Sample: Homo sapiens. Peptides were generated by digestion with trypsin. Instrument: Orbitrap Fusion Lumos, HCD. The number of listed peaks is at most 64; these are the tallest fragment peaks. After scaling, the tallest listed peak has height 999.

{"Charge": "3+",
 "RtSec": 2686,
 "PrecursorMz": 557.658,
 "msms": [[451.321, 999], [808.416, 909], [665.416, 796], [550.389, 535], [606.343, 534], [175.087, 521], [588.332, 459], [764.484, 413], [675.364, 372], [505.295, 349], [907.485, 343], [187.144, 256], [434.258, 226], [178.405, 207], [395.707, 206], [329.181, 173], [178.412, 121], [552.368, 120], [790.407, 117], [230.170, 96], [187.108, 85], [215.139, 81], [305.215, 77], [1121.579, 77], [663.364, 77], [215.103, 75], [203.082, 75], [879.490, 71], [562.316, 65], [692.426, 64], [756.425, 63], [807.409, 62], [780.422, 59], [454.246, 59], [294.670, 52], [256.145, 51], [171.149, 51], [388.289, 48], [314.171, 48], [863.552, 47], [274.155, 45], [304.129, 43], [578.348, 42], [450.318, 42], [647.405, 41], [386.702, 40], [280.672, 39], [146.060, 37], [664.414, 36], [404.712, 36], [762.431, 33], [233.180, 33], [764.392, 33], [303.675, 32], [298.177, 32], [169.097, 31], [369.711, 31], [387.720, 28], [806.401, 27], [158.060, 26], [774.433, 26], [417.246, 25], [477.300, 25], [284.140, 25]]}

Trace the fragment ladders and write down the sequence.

At charge 3+, a precursor m/z of 557.658 gives a neutral mass of 1669.952 Da.

y ladder (C-terminus first), start = water + proton (19.018):
y1 451.321: +432.303 = K(+304.21)
y2 550.389: +99.068 = V
y3 665.416: +115.027 = D
y4 764.484: +99.068 = V
y5 863.552: +99.068 = V
Subtract the last y ion from the whole peptide (MH+): 807.41 = an unassigned stretch

b ions read from the N-terminal end; the starting point is a proton (1.007):
b1 434.258: +433.251 = E with the terminal +304.21
b2 505.295: +71.037 = A
b3 606.343: +101.048 = T
b? 808.416: +202.073 = a gap that could be A + M, or D + S
b? 907.485: +99.069 = V
b? 1121.579: +214.094 = a gap that could be D + V
What remains between the final b ion and the whole peptide (MH+, less water)? 531.37 = a gap that could be K(+304.21) + V

That gives (+304.21)-EAT[gap 202.073]VVDVK(+304.21); these steps do not settle the rest.

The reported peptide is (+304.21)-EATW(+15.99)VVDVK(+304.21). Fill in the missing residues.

Gap 202.073 -> W(+15.99) (202.074)
The peptide's calculated mass is 1669.954 Da.

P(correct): 0.90
Assignments:
- 187.108: int(VD-CO)
- 215.103: int(VD)
- 304.129: int(TW(+15.99))
- 305.215: tag ion
- 314.171: int(VVD)
- 434.258: b1
- 451.321: y1
- 477.300: a2
- 505.295: b2
- 550.389: y2
- 578.348: a3
- 588.332: b3-H2O
- 606.343: b3
- 647.405: y3-H2O
- 665.416: y3
- 764.484: y4
- 780.422: a4
- 790.407: b4-H2O
- 808.416: b4
- 863.552: y5
- 879.490: a5
- 907.485: b5
- 1121.579: b7